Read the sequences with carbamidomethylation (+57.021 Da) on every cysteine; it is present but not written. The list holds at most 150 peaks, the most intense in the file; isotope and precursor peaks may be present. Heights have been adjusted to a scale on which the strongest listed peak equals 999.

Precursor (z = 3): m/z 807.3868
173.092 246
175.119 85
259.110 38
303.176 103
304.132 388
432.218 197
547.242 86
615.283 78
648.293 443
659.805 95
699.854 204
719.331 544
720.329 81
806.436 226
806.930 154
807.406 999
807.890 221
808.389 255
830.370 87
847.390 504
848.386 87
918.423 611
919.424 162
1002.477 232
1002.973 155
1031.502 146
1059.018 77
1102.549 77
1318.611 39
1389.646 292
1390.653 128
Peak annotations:
  173.092 b2
  175.119 y1
  303.176 y2
  304.132 b3
  432.218 y3
  547.242 y4
  615.283 b12-H2O++
  648.293 y5
  659.805 b13++
  719.331 y6
  720.329 y6 iso1
  830.370 y7-NH3
  847.390 y7
  848.386 y7 iso1
  918.423 y8
  919.424 y8 iso1
  1002.477 y19++
  1002.973 y19++ iso1
  1031.502 y9
  1059.018 y20++
  1102.549 y10
  1318.611 b13
  1389.646 b14
  1390.653 b14 iso1
Hits:
* TAMLFEASTHSAAALAQATDEQR 99%
Modifications: none
Bonds covered: 13 of 22
Neutral mass: 2419.139 Da

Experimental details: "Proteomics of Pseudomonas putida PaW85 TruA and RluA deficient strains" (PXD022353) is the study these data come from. The sample was sourced from Pseudomonas putida KT2440. Conditions of this sample: strain: PaW85 (KT2440 isogenic); material: whole cells; genotype: truA deletion; medium: M9 glucose + casamino acids; time: mid-log phase. The peptides come from proteins digested with trypsin. The mass spectrometer was LTQ Orbitrap XL.